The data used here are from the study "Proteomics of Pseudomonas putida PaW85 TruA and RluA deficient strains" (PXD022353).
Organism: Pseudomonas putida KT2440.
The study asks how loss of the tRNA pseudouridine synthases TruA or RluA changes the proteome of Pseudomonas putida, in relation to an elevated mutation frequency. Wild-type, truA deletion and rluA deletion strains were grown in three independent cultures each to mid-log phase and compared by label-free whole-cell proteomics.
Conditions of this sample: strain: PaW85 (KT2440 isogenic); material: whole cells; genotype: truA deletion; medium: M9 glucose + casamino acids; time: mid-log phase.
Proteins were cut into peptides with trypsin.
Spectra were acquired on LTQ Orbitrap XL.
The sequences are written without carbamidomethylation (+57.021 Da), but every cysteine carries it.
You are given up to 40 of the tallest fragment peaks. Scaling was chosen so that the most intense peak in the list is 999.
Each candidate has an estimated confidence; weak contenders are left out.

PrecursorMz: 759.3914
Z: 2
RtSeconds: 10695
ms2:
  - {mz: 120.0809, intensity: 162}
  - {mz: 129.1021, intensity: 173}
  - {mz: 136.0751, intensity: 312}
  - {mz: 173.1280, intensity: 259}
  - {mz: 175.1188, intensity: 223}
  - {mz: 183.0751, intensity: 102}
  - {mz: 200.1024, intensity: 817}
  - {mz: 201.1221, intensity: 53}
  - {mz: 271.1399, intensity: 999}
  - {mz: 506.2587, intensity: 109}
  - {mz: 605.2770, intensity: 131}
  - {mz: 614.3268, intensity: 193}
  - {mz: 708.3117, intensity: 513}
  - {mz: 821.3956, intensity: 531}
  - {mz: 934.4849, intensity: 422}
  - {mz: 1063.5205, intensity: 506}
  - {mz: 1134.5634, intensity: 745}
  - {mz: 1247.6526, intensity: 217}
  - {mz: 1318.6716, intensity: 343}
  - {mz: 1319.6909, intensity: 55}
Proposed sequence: AQALAELLSDTTER - 0.99
Chemical formula: C63H108N18O25
Precursor error: -3.3 ppm
Share of listed intensity explained: 85%
Protein match: Colicin S4 and filamentous phage transport system (tolA, Q88NI6)
Position in protein: 251-264
Neutral mass: 1516.768 Da
Order not shown by the fragments: A1-Q2, S9-D10, T11-E13
Fragment ions:
mz,ion
271.1399,b3
200.1024,b2
1134.5634,y10
821.3956,y7
708.3117,y6
1063.5205,y9
934.4849,y8
1318.6716,y12
173.1280,internal LS-CO
175.1188,y1
1247.6526,y11
506.2587,y4
183.0751,b2-NH3
201.1221,internal LS